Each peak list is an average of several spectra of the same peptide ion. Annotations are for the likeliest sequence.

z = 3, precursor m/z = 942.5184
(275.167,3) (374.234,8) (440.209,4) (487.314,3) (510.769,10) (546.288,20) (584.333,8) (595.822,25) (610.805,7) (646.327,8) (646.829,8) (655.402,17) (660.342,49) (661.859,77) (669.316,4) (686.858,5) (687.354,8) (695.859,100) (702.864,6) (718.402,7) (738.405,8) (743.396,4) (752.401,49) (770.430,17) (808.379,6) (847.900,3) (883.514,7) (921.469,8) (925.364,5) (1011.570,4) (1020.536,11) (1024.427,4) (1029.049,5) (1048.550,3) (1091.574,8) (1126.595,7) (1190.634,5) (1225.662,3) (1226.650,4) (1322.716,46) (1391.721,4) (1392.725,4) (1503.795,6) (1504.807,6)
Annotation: 275.167 is y2; 374.234 is y3; 440.209 is int PVDQ; 487.314 is y4; 510.769 is b10²⁺; 546.288 is b11²⁺; 595.822 is b12²⁺; 655.402 is y6; 660.342 is b13²⁺; 661.859 is y12²⁺; 686.858 is b14-H2O²⁺; 687.354 is b14-NH3²⁺; 695.859 is b14²⁺; 718.402 is y13²⁺; 743.396 is b15-H2O²⁺; 752.401 is b15²⁺; 770.430 is y7; 808.379 is b8; 883.514 is y8; 921.469 is b9; 1011.570 is y9; 1020.536 is b10; 1091.574 is b11; 1126.595 is y10; 1190.634 is b12; 1225.662 is y11; 1226.650 is b24²⁺; 1322.716 is y12; 1503.795 is b15; 1504.807 is b15 M+1
Leading candidate: VHANSIADIVAVEAIPVDQIDPALVQK 99%
Modifications: none
Elemental formula: C126H209N33O40
Share of listed intensity explained: 87%
Order taken from the database: V1-D8, P22-A23, Q26-K27

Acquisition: Derived from Zea mays. Peptides were fragmented with CID.